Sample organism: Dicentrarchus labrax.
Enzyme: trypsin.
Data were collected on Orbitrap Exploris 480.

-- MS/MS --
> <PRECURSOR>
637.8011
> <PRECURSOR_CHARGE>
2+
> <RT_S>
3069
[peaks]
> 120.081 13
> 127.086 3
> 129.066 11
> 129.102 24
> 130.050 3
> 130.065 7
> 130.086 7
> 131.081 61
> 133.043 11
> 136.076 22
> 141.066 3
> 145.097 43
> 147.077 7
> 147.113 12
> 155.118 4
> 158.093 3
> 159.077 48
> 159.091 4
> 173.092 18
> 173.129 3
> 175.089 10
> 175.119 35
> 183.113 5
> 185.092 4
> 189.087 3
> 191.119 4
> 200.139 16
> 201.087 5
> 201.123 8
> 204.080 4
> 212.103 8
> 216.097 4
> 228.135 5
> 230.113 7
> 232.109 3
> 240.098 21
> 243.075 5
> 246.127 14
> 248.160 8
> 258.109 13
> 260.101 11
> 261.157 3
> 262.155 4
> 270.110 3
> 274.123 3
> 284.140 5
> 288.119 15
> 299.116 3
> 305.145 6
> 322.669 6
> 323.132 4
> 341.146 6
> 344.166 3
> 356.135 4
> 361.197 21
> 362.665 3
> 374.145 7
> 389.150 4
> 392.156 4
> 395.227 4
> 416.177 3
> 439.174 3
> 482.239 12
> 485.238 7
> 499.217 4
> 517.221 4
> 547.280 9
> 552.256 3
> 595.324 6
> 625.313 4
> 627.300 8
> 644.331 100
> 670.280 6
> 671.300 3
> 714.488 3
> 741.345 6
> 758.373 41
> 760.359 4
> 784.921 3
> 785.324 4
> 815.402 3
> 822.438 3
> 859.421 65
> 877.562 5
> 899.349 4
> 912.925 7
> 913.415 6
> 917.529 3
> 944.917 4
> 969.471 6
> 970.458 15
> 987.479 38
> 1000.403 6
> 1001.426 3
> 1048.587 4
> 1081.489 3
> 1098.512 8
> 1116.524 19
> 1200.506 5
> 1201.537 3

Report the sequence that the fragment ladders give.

Precursor m/z 637.8011, charge 2+, neutral mass 1273.588 Da.

With water plus a proton (19.018) as the starting point, the y ladder from the C-terminus reads:
y1 175.119: +156.101 = R
y2 361.197: +186.078 = W
y3 547.280: +186.083 = W
y4 644.331: +97.051 = P
y5 758.373: +114.042 = N
y6 859.421: +101.048 = T
y7 987.479: +128.058 = Q
y8 1116.524: +129.045 = E
How far from the last y ion to MH+? 158.07 = a gap consistent with A + S, or G + T

b ions, from the N-terminus, starting at a proton (1.007):
b2 159.077: +158.070 = a gap consistent with A + S, or G + T
b3 288.119: +129.042 = E
b4 416.177: +128.058 = Q
b5 517.221: +101.044 = T

The steps fix <158.070>EQTNPWWR, where a mass stands for residues that they leave open.

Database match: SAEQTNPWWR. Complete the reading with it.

- SA: calculated 158.069, observed 158.070
Calculated mass 1273.584 Da; observed 1273.588 Da.

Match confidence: high
Annotated peaks:
* 175.119 = y(1)+
* 361.197 = y(2)+
* 547.280 = y(3)+
* 644.331 = y(4)+
* 758.373 = y(5)+
* 859.421 = y(6)+
* 987.479 = y(7)+
* 1116.524 = y(8)+
* 159.077 = b(2)+
* 288.119 = b(3)+
* 416.177 = b(4)+
* 517.221 = b(5)+
* 158.093 = y(1)-NH3+
* 627.300 = y(4)-NH3+
* 741.345 = y(5)-NH3+
* 969.471 = y(7)-H2O+
* 970.458 = y(7)-NH3+
* 485.238 = y(7)-H2O++
* 1098.512 = y(8)-H2O+
* 141.066 = b(2)-H2O+
* 270.110 = b(3)-H2O+
* 499.217 = b(5)-H2O+
* 131.081 = a(2)+
* 173.092 = int. AE-CO
* 201.087 = int. AE
* 212.103 = int. NP
* 216.097 = int. TN
* 230.113 = int. QT
* 240.098 = int. EQ-H2O
* 258.109 = int. EQ
* 284.140 = int. PW
* 159.091 = imm. W